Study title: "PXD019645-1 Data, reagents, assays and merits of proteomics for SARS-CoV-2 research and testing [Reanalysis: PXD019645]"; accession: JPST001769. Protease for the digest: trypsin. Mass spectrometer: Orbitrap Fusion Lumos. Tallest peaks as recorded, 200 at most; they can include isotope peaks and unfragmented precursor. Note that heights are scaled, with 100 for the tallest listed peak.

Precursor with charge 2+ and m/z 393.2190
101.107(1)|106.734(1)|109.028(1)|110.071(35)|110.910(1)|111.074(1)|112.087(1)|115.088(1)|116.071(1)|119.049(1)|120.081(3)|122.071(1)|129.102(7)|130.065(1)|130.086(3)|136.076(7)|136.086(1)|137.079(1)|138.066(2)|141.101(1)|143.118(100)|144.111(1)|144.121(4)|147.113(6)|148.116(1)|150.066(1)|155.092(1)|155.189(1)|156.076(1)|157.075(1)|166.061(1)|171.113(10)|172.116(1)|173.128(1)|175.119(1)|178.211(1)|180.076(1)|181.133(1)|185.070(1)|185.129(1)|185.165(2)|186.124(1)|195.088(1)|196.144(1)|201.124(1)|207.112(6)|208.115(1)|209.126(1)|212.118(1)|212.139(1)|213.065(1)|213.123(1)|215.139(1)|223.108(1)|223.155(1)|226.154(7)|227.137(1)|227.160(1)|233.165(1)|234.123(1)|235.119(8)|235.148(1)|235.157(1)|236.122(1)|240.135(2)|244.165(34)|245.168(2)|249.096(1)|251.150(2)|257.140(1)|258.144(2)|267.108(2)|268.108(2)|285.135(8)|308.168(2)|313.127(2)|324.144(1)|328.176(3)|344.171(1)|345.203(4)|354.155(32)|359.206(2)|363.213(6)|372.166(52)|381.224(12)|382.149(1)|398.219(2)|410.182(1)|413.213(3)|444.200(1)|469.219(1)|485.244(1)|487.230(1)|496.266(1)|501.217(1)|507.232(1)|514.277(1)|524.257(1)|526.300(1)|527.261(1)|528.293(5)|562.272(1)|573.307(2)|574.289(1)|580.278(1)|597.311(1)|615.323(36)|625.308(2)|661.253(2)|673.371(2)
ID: GLSFHPK
Est. probability: 0.98
Modified residues: none
Calculated mass: 784.4232 Da
Bonds covered: 5 of 6
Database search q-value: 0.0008
Order not shown by the fragments: G1-L2
Annotation: 147.11 y1; 244.17 y2; 381.22 y3; 528.29 y4; 615.32 y5; 308.17 y5(2+); 171.11 b2; 258.14 b3; 129.10 y1-18; 130.09 y1-17; 226.15 y2-18; 227.14 y2-17; 363.21 y3-18; 597.31 y5-18; 240.14 b3-18; 524.26 b5-18; 143.12 a2; 173.13 int LS-28; 201.12 int LS; 235.12 int HP; 257.14 int FH-28; 285.14 int FH; 354.16 int SFH-18; 372.17 int SFH; 469.22 int SFHP; 101.11 immonium K; 110.07 immonium H; 120.08 immonium F; 111.07 immonium H isotope; 144.12 a2 isotope; 148.12 y1 isotope; 172.12 b2 isotope; 227.16 y2-18 isotope; 236.12 int HP isotope; 245.17 y2 isotope